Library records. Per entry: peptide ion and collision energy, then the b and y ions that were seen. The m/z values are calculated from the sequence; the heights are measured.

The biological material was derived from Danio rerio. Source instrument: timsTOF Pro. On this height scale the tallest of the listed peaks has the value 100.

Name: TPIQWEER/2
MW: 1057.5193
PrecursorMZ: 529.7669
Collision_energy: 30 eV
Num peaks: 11
304.162 20 y2
312.192 14 b3
433.204 22 y3
440.250 8 b4
619.283 73 y4
626.330 8 b5
747.342 100 y5
755.372 9 b6
860.426 36 y6
884.415 4 b7
957.479 7 y7

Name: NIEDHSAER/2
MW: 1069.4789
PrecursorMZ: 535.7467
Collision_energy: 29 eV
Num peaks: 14
228.134 3 b2
304.162 3 y2
357.177 1 b3
375.199 9 y3
462.231 24 y4
472.204 1 b4
599.290 35 y5
609.263 4 b5
696.295 3 b6
714.317 35 y6
767.332 1 b7
843.359 100 y7
896.374 1 b8
956.443 2 y8

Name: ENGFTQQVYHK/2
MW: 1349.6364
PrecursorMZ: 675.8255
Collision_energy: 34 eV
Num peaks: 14
284.172 100 y2
301.114 49 b3
447.235 73 y3
448.183 17 b4
546.303 11 y4
549.230 10 b5
674.362 12 y5
677.289 46 b6
802.421 45 y6
805.348 19 b7
903.468 30 y7
904.416 10 b8
1050.537 20 y8
1107.558 21 y9

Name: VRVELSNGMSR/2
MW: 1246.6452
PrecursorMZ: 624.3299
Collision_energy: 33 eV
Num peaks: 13
256.177 77 b2
355.245 30 b3
484.288 38 b4
564.256 65 y5
597.372 29 b5
651.288 100 y6
684.404 43 b6
764.372 39 y7
798.447 71 b7
855.468 48 b8
893.415 45 y8
986.509 13 b9
992.483 58 y9

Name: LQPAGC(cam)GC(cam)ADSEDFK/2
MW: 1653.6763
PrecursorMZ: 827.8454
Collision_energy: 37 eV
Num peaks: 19
242.150 59 b2
294.181 100 y2
339.203 33 b3
409.208 37 y3
410.240 22 b4
467.261 8 b5
538.251 19 y4
625.283 19 y5
627.292 25 b6
684.313 33 b7
740.310 42 y6
811.347 30 y7
971.378 20 y8
1028.399 8 y9
1030.408 10 b10
1245.451 61 y11
1246.483 18 b12
1361.510 38 b13
1413.541 30 y13

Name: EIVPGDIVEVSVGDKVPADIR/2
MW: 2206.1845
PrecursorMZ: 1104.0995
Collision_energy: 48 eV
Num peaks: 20
243.134 32 b2
288.203 53 y2
342.202 39 b3
403.230 16 y3
474.267 33 y4
571.320 100 y5
611.304 57 b6
670.388 49 y6
724.388 33 b7
798.483 24 y7
823.456 14 b8
913.510 6 y8
952.499 30 b9
970.532 41 y9
1051.567 25 b10
1069.600 20 y10
1138.599 6 b11
1156.632 8 y11
1255.700 6 y12
1636.879 6 b16

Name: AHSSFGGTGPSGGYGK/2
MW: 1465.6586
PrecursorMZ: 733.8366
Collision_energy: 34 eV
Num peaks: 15
296.135 91 b3
367.198 68 y3
481.241 52 y5
530.236 100 b5
587.257 50 b6
644.279 43 b7
722.347 45 y8
745.326 82 b8
802.348 20 b9
823.394 23 y9
880.416 86 y10
937.437 86 y11
1084.506 20 y12
1171.538 100 y13
1258.570 86 y14

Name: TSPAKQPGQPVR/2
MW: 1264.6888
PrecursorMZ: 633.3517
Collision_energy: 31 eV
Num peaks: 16
274.187 10 y2
357.177 11 b4
371.240 17 y3
485.272 4 b5
499.299 7 y4
556.320 11 y5
613.330 17 b6
653.373 100 y6
710.383 4 b7
767.405 5 b8
781.432 42 y7
895.463 6 b9
909.526 9 y8
980.564 8 y9
1077.616 8 y10
1091.584 5 b11

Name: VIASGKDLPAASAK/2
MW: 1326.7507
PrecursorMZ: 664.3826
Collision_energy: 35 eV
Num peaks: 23
213.160 24 b2
218.150 27 y2
284.197 25 b3
305.182 18 y3
371.229 24 b4
376.219 17 y4
428.250 24 b5
447.256 34 y5
544.309 100 y6
556.345 18 b6
657.393 16 y7
671.372 43 b7
772.420 20 y8
784.456 9 b8
881.509 7 b9
900.515 16 y9
952.546 9 b10
957.536 10 y10
1023.583 5 b11
1044.568 18 y11
1115.605 12 y12
1181.652 4 b13
1228.690 11 y13

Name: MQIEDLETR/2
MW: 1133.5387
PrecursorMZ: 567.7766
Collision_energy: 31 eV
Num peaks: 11
260.106 20 b2
276.167 7 y2
373.190 17 b3
405.209 7 y3
502.233 9 b4
518.293 55 y4
617.260 14 b5
633.320 57 y5
762.363 83 y6
875.447 100 y7
1003.505 22 y8

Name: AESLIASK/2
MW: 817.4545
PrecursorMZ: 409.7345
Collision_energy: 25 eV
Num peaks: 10
201.087 15 b2
234.145 14 y2
288.119 16 b3
305.182 37 y3
401.203 20 b4
418.266 100 y4
514.287 28 b5
531.350 21 y5
618.382 95 y6
747.425 25 y7

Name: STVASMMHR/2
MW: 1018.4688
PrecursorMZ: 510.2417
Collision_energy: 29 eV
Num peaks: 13
189.087 2 b2
288.155 11 b3
312.178 8 y2
359.193 16 b4
443.218 17 y3
446.225 10 b5
574.259 22 y4
577.265 5 b6
661.291 61 y5
732.328 100 y6
831.396 22 y7
845.364 4 b8
932.444 2 y8

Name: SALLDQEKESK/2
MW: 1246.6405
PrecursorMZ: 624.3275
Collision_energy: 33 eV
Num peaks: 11
272.160 45 b3
363.187 12 y3
385.245 13 b4
491.282 12 y4
620.325 12 y5
628.330 100 b6
748.384 12 y6
757.373 57 b7
863.411 32 y7
976.495 70 y8
1089.579 55 y9

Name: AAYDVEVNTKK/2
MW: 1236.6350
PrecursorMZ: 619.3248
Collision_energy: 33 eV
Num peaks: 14
275.208 12 y2
306.145 12 b3
376.255 4 y3
421.172 29 b4
490.298 30 y4
520.240 20 b5
589.367 69 y5
649.283 18 b6
718.409 100 y6
748.351 20 b7
817.478 40 y7
932.505 34 y8
1095.568 10 y9
1166.605 4 y10